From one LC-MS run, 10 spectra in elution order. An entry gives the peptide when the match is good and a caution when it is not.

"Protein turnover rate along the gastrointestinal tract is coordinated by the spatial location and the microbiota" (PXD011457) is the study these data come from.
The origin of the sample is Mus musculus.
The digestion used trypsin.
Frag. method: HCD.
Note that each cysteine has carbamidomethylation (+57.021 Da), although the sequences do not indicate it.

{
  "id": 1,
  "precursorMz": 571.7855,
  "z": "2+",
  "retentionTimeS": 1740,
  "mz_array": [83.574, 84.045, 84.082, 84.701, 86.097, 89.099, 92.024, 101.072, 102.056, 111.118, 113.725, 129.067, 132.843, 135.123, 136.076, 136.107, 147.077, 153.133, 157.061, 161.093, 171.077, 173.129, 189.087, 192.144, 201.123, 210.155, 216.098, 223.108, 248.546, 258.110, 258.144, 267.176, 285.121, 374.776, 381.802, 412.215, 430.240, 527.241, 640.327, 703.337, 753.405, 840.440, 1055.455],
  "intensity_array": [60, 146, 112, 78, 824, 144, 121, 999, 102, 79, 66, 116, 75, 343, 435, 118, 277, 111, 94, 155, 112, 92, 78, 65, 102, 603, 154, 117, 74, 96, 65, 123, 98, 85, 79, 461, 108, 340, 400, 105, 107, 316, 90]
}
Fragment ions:
y1 +K(+6.02): 153.133
y2 +G: 210.155
y4 +SD: 412.215
y5 +D: 527.241
y6 +L: 640.327
y7 +L: 753.405
y8 +S: 840.440
y1-H2O: 135.123
y1-NH3: 136.107
y2-H2O: 192.144
b2-H2O: 157.061
b3-H2O: 285.121
a2: 147.077
internal SL-CO: 173.129
internal SL: 201.123
internal SQ: 216.098
imm(Q-NH3): 84.045
imm(L/I): 86.097
imm(Q): 101.072
Call: SSQSLLDSDGK(+6.02), confident

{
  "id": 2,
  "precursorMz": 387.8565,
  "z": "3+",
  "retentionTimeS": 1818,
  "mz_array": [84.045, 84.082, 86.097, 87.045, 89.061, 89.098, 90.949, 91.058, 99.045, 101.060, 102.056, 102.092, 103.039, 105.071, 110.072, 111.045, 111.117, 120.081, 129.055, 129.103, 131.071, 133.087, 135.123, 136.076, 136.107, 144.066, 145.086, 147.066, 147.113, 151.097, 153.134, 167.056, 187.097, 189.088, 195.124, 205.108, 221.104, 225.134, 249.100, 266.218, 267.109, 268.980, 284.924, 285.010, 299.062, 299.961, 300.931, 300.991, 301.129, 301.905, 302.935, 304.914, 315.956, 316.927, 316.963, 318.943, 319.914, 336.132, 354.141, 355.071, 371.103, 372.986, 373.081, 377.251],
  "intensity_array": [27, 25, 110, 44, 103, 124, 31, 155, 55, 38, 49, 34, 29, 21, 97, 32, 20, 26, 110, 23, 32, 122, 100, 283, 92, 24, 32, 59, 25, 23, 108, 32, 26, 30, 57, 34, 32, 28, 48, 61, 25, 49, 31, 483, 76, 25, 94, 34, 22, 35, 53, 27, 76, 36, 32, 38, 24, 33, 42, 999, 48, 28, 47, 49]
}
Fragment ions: none made
Call: unknown

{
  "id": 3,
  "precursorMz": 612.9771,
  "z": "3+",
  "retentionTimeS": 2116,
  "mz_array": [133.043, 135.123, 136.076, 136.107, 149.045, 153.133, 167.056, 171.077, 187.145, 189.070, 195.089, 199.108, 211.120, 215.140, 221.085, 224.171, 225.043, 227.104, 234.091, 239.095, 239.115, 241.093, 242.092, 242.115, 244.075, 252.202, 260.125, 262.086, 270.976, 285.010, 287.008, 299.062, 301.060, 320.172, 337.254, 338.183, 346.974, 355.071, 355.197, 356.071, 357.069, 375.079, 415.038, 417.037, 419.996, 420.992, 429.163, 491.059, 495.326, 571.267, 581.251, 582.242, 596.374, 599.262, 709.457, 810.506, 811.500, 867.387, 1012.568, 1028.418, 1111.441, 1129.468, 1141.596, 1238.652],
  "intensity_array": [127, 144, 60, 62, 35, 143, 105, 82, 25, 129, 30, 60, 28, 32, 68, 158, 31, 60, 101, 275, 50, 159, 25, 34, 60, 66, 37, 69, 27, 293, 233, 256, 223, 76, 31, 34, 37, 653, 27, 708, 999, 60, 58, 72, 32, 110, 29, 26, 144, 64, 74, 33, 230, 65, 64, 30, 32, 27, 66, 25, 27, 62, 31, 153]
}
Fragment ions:
y1 +K(+6.02): 153.133
y2 +A: 224.171
y3 +I: 337.254
y5 +GT: 495.326
y6 +T: 596.374
y7 +L: 709.457
y8 +T: 810.506
y10 +SD: 1012.568
y11 +E: 1141.596
y12 +P: 1238.652
b2 +CT: 262.086
b5 +VTH: 599.262
y1-H2O: 135.123
y1-NH3: 136.107
b2-H2O: 244.075
b5-H2O: 581.251
a1: 133.043
a2: 234.091
a5: 571.267
internal TGT-H2O: 242.115
internal TGT: 260.125
internal VTH-H2O: 320.172
internal VTH: 338.183
internal PESD: 429.163
Call: CTVTHPESDTLTGTIAK(+6.02), confident

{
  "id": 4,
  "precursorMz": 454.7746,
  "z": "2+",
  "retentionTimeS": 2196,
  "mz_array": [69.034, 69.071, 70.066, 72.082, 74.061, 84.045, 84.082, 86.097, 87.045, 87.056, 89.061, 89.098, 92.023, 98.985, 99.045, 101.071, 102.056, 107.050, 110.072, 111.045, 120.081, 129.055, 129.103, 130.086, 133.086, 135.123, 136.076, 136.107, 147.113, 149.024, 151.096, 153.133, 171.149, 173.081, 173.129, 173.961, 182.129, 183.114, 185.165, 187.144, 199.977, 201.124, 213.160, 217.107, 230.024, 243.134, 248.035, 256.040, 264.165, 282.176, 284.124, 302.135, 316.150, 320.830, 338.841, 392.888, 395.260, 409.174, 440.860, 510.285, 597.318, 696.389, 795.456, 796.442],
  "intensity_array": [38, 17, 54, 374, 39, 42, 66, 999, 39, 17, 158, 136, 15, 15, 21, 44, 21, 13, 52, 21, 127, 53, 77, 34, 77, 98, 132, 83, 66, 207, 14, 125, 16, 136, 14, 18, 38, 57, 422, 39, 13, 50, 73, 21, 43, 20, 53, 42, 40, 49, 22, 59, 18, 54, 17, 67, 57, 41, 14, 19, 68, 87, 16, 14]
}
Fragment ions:
y1 +K(+6.02): 153.133
y2 +E: 282.176
y3 +L: 395.260
y4 +D: 510.285
y5 +S: 597.318
y6 +V: 696.389
y7 +V: 795.456
b2 +LV: 213.160
y1-H2O: 135.123
y1-NH3: 136.107
y2-H2O: 264.165
a2: 185.165
internal LE: 243.134
internal VSD-H2O: 284.124
internal VSD: 302.135
internal SDL: 316.150
imm(V): 72.082
imm(E-H2O): 84.045
imm(L/I): 86.097
imm(E): 102.056
Call: LVVSDLEK(+6.02), confident

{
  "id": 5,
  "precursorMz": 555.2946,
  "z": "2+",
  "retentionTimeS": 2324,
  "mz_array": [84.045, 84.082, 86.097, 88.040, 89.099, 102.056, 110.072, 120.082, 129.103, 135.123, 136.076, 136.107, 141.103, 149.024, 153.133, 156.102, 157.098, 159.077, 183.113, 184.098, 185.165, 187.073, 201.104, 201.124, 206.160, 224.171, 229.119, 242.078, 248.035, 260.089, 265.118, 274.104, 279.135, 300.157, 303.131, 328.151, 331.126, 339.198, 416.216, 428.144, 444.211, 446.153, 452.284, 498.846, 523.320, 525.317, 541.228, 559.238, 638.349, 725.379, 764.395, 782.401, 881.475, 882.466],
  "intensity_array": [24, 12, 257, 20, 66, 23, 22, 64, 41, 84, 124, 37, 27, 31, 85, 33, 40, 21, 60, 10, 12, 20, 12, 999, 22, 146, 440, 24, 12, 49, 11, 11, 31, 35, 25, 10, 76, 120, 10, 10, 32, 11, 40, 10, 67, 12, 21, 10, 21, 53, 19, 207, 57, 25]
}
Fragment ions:
y1 +K(+6.02): 153.133
y2 +A: 224.171
y3 +D: 339.198
y4 +L: 452.284
y5 +A: 523.320
y6 +D: 638.349
y7 +S: 725.379
y8 +G: 782.401
y9 +V: 881.475
b2 +DL: 229.119
y1-H2O: 135.123
y1-NH3: 136.107
y2-H2O: 206.160
y8-H2O: 764.395
a1: 88.040
a2: 201.124
internal VG-CO: 129.103
internal VG: 157.098
internal DA-CO: 159.077
internal DA: 187.073
internal GSD-H2O: 242.078
internal GSD: 260.089
internal SDA: 274.104
internal DAL: 300.157
internal GSDA: 331.126
imm(L/I): 86.097
Call: DLVGSDALDAK(+6.02), confident

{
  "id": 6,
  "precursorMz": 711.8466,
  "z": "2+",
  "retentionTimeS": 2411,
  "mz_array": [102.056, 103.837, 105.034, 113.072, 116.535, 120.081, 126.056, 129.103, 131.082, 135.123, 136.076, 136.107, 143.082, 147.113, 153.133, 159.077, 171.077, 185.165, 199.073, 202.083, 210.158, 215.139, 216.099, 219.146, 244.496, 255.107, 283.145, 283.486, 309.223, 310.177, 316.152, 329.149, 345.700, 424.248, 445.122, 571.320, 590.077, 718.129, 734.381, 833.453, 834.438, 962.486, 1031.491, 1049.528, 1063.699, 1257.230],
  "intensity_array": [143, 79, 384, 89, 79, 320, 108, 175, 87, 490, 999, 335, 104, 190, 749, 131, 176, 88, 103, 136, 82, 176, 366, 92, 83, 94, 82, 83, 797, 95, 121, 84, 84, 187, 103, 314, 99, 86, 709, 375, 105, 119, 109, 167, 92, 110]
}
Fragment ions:
y1 +K(+6.02): 153.133
y3 +GV: 309.223
y4 +D: 424.248
y5 +F: 571.320
y6 +Y: 734.381
y7 +V: 833.453
y8 +E: 962.486
y9 +S: 1049.528
b2 +AS: 159.077
y1-H2O: 135.123
y1-NH3: 136.107
b3-H2O: 255.107
a2: 131.082
internal SN: 202.083
internal NT: 216.099
internal SEV: 316.152
imm(E): 102.056
imm(F): 120.081
imm(Y): 136.076
Call: ASNTSEVYFDGVK(+6.02), confident

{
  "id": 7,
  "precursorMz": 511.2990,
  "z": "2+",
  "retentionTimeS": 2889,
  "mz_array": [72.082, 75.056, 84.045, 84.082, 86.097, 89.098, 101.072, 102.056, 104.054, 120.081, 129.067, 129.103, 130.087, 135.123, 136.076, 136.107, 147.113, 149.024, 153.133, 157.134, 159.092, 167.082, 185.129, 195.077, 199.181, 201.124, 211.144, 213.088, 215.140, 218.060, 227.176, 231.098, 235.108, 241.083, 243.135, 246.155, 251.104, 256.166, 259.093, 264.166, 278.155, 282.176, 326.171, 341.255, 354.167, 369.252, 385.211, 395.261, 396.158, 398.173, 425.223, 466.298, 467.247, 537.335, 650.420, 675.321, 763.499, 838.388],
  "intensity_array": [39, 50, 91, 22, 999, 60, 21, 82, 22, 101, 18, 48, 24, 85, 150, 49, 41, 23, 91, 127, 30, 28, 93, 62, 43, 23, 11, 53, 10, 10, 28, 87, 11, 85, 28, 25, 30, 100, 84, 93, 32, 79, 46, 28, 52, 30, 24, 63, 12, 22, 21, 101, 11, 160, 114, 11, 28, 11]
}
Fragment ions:
y1 +K(+6.02): 153.133
y2 +E: 282.176
y3 +L: 395.261
y4 +A: 466.298
y5 +A: 537.335
y6 +L: 650.420
y7 +I: 763.499
b2 +EE: 259.093
y1-H2O: 135.123
y1-NH3: 136.107
y2-H2O: 264.166
b2-H2O: 241.083
b3-H2O: 354.167
b4-H2O: 467.247
a1: 102.056
a2: 231.098
internal LA-CO: 157.134
internal LA: 185.129
internal IL-CO: 199.181
internal EI-CO: 215.140
internal IL: 227.176
internal EI: 243.135
internal LAA: 256.166
internal ILAA: 369.252
internal AALE: 385.211
imm(E-H2O): 84.045
imm(L/I): 86.097
Call: EEILAALEK(+6.02), confident

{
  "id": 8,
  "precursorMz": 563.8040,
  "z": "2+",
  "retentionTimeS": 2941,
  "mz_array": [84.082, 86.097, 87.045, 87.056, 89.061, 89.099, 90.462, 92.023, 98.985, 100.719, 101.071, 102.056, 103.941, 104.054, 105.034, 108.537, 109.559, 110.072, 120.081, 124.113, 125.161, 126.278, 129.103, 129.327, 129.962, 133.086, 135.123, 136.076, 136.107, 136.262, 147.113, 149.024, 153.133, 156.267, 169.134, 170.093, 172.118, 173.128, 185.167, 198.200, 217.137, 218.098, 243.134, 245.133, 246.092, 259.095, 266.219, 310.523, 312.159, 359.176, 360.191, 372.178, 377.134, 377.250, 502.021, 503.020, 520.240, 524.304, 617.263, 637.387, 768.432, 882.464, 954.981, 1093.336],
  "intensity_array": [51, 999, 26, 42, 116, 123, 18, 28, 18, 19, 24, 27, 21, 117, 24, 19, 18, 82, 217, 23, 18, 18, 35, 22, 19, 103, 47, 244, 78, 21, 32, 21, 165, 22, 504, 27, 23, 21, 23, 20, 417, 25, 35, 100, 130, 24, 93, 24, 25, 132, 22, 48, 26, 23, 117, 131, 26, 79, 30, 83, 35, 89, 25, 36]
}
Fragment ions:
y1 +K(+6.02): 153.133
y2 +I: 266.219
y4 +EE: 524.304
y5 +I: 637.387
y6 +M: 768.432
y7 +N: 882.464
b2 +IM: 245.133
b3 +N: 359.176
y1-H2O: 135.123
y1-NH3: 136.107
y3-H2O: 377.250
a2: 217.137
internal MN-CO: 218.098
internal IE: 243.134
internal MN: 246.092
internal EE: 259.095
internal IEE: 372.178
internal MNM: 377.134
imm(L/I): 86.097
imm(N): 87.056
imm(E): 102.056
imm(M): 104.054
Call: IMNMIEEIK(+6.02), confident

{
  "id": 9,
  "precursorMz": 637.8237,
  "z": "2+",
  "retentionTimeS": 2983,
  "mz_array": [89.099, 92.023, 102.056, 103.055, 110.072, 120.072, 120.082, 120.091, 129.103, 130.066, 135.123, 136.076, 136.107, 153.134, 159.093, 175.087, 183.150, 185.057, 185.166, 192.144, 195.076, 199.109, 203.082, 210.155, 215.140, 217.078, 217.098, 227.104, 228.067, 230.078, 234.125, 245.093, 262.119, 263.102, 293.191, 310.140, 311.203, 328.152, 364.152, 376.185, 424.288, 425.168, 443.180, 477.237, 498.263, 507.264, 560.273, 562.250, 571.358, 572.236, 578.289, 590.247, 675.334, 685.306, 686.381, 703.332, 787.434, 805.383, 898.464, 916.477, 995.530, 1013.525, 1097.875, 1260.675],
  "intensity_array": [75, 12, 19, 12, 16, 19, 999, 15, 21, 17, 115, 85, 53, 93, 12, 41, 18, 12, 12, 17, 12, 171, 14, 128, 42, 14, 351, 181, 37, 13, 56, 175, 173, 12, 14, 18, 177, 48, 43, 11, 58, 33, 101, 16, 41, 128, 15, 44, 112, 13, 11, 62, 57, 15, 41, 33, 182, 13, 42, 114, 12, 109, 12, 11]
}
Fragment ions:
y1 +K(+6.02): 153.134
y2 +G: 210.155
y3 +T: 311.203
y4 +L: 424.288
y5 +F: 571.358
y6 +D: 686.381
y7 +T: 787.434
y8 +E: 916.477
y9 +P: 1013.525
y9++: 507.264
b2 +FN: 262.119
y1-H2O: 135.123
y1-NH3: 136.107
y2-H2O: 192.144
y3-H2O: 293.191
y8-H2O: 898.464
y9-H2O: 995.530
y9-H2O++: 498.263
b2-NH3: 245.093
b5-NH3: 572.236
a2: 234.125
internal PE-CO: 199.109
internal LT: 215.140
internal PE: 227.104
internal DF: 263.102
internal PET-H2O: 310.140
internal PET: 328.152
internal TDF: 364.152
internal DFL: 376.185
internal PETD: 443.180
internal TDFL: 477.237
internal PETDF: 590.247
internal PETDFL: 703.332
imm(E): 102.056
imm(F): 120.082
Call: FNPETDFLTGK(+6.02), confident

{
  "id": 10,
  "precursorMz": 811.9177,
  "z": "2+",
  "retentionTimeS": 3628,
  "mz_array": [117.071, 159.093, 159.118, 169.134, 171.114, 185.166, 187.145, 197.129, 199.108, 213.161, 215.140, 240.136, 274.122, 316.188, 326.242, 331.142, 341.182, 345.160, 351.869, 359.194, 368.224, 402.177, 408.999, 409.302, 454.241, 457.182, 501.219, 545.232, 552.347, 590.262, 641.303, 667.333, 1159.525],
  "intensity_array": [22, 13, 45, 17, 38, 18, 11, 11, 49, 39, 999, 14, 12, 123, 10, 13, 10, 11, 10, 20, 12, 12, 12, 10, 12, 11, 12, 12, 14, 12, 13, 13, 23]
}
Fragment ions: none made
Call: no peptide assigned